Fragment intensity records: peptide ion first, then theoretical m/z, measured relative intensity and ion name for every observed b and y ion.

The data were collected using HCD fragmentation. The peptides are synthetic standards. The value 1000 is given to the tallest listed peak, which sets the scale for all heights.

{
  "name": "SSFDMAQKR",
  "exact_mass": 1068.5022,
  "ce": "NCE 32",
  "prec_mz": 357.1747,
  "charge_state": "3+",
  "ions": [[175.071,139,"b2"],[175.119,957,"y1"],[303.214,256,"y2"],[317.179,145,"y5 2+"],[374.692,174,"y6 2+"],[431.272,313,"y3"],[502.310,971,"y4"],[633.350,790,"y5"],[748.377,1000,"y6"]]
}

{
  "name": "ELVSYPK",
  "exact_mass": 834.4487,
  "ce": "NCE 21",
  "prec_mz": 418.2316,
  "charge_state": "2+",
  "ions": [[147.113,32,"y1"],[243.134,106,"b2"],[244.166,388,"y2"],[247.634,4,"y4 2+"],[297.168,312,"y5 2+"],[342.202,9,"b3"],[353.710,19,"y6 2+"],[407.229,255,"y3"],[429.234,1,"b4"],[494.261,1000,"y4"],[592.298,1,"b5"],[593.329,487,"y5"],[706.413,13,"y6"]]
}

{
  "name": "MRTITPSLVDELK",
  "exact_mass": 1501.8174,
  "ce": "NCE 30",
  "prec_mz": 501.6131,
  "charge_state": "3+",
  "ions": [[147.113,83,"y1"],[251.644,5,"b4 2+"],[260.197,168,"y2"],[302.168,151,"b5 2+"],[302.171,151,"y5 2+"],[350.694,31,"b6 2+"],[358.713,9,"y6 2+"],[389.197,55,"b3"],[389.239,58,"y3"],[394.210,16,"b7 2+"],[450.752,301,"b8 2+"],[450.755,301,"y8 2+"],[500.286,10,"b9 2+"],[502.281,314,"b4"],[504.266,263,"y4"],[603.328,1000,"b5"],[603.335,1000,"y5"],[686.396,4,"y12 2+"],[700.381,4,"b6"],[716.419,222,"y6"],[787.413,178,"b7"],[803.451,293,"y7"],[900.497,301,"b8"],[900.504,301,"y8"],[1001.551,4,"y9"]]
}

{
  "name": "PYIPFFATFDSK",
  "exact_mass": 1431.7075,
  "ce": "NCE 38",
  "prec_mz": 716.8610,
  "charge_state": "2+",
  "ions": [[147.113,28,"y1"],[234.145,92,"y2"],[261.123,1000,"b2"],[349.172,56,"y3"],[374.207,49,"b3"],[471.260,6,"b4"],[496.240,106,"y4"],[530.261,19,"y9 2+"],[597.288,122,"y5"],[668.325,101,"y6"],[668.335,101,"y11 2+"],[815.393,99,"y7"],[962.462,45,"y8"],[1059.515,218,"y9"],[1172.599,23,"y10"],[1335.662,8,"y11"]]
}

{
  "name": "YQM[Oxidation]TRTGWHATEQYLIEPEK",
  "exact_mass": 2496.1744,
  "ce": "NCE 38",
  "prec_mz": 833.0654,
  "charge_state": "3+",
  "ions": [[147.113,424,"y1"],[276.155,201,"y2"],[292.129,255,"b2"],[373.208,1000,"y3"],[502.251,187,"y4"],[589.264,190,"b9 2+"],[615.335,58,"y5"],[624.783,76,"b10 2+"],[675.306,56,"b11 2+"],[728.419,53,"y6"],[739.828,170,"b12 2+"],[803.857,285,"b13 2+"],[854.383,52,"b7"],[885.389,77,"b14 2+"],[941.931,62,"b15 2+"],[1040.462,248,"b8"]]
}

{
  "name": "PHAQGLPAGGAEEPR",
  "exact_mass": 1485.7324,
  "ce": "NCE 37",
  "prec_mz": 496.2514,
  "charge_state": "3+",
  "ions": [[175.119,138,"y1"],[235.119,441,"b2"],[246.122,11,"b5 2+"],[272.172,920,"y2"],[301.151,16,"y5 2+"],[302.664,45,"b6 2+"],[306.156,105,"b3"],[351.190,54,"b7 2+"],[401.214,217,"y3"],[415.219,18,"b9 2+"],[434.215,99,"b4"],[442.217,152,"y9 2+"],[491.236,516,"b5"],[530.257,279,"y4"],[601.294,126,"y5"],[604.320,769,"b6"],[658.315,236,"y6"],[715.337,1000,"y7"],[772.410,24,"b8"],[786.374,654,"y8"],[883.427,277,"y9"],[886.453,25,"b10"]]
}

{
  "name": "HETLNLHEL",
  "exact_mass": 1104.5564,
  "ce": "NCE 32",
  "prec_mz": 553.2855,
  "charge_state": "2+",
  "ions": [[132.102,127,"y1"],[267.109,604,"b2"],[368.156,82,"b3"],[398.203,389,"y3"],[423.217,507,"b7 2+"],[481.241,45,"b4"],[487.738,483,"b8 2+"],[511.287,52,"y4"],[595.283,391,"b5"],[625.330,73,"y5"],[708.367,1000,"b6"],[738.414,45,"y6"],[839.462,175,"y7"],[845.426,59,"b7"],[968.505,108,"y8"]]
}

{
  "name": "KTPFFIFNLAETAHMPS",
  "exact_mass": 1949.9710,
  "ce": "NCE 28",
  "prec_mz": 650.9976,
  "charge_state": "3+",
  "ions": [[106.050,317,"y1"],[203.103,505,"y2"],[230.150,156,"b2"],[334.143,80,"y3"],[367.715,87,"b6 2+"],[422.187,173,"y8 2+"],[471.202,159,"y4"],[498.271,362,"b8 2+"],[542.239,165,"y5"],[554.813,438,"b9 2+"],[621.340,283,"b5"],[643.287,575,"y6"],[734.424,555,"b6"],[772.329,945,"y7"],[809.425,184,"b14 2+"],[843.367,1000,"y8"],[861.421,207,"y15 2+"],[874.945,277,"b15 2+"],[881.492,285,"b7"],[923.471,145,"b16 2+"],[956.451,129,"y9"],[995.535,950,"b8"],[1070.494,129,"y10"],[1108.619,311,"b9"]]
}

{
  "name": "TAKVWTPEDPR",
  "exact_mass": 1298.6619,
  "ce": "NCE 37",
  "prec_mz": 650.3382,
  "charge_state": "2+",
  "ions": [[173.092,18,"b2"],[175.119,113,"y1"],[272.172,1000,"y2"],[301.187,49,"b3"],[307.151,2,"y5 2+"],[387.199,17,"y3"],[400.255,135,"b4"],[564.296,3,"y9 2+"],[586.335,17,"b5"],[613.294,42,"y5"],[687.382,21,"b6"],[714.342,39,"y6"],[900.421,103,"y7"],[999.489,43,"y8"],[1028.505,5,"b9"],[1127.584,3,"y9"]]
}

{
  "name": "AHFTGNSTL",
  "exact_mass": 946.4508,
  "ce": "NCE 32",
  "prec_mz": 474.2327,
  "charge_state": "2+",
  "ions": [[132.102,645,"y1"],[209.103,1000,"b2"],[233.150,359,"y2"],[257.624,9,"b5 2+"],[314.646,38,"b6 2+"],[320.182,13,"y3"],[356.172,658,"b3"],[358.162,52,"b7 2+"],[457.219,264,"b4"],[514.241,266,"b5"],[628.284,525,"b6"],[715.316,293,"b7"],[816.363,74,"b8"]]
}

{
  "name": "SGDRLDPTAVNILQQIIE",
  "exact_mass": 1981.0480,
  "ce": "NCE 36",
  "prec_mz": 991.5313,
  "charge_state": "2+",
  "ions": [[148.060,57,"y1"],[260.088,6,"b3"],[261.145,144,"y2"],[374.229,7,"y3"],[416.189,75,"b4"],[457.222,230,"b9 2+"],[502.287,16,"y4"],[506.757,240,"b10 2+"],[529.273,44,"b5"],[563.778,379,"b11 2+"],[620.320,307,"b12 2+"],[644.300,1000,"b6"],[676.862,42,"b13 2+"],[740.891,19,"b14 2+"],[804.921,54,"b15 2+"],[842.400,108,"b8"],[913.437,393,"b9"],[1012.506,264,"b10"],[1126.549,494,"b11"],[1239.633,245,"b12"],[1352.717,216,"b13"],[1453.790,53,"y13"],[1480.775,110,"b14"],[1608.834,33,"b15"],[1721.918,7,"b16"],[1722.975,6,"y15"]]
}

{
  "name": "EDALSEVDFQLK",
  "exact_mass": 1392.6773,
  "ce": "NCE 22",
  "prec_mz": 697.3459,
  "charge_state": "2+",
  "ions": [[147.113,67,"y1"],[245.077,95,"b2"],[260.197,63,"y2"],[316.114,383,"b3"],[388.255,53,"y3"],[429.198,170,"b4"],[483.251,16,"y8 2+"],[516.230,63,"b5"],[535.324,83,"y4"],[539.793,52,"y9 2+"],[575.311,46,"y10 2+"],[632.825,9,"y11 2+"],[645.273,53,"b6"],[650.351,281,"y5"],[744.341,46,"b7"],[749.419,331,"y6"],[859.368,26,"b8"],[878.462,320,"y7"],[965.494,1000,"y8"],[1006.436,14,"b9"],[1078.578,167,"y9"],[1134.495,19,"b10"],[1149.615,86,"y10"],[1247.579,22,"b11"],[1264.642,8,"y11"]]
}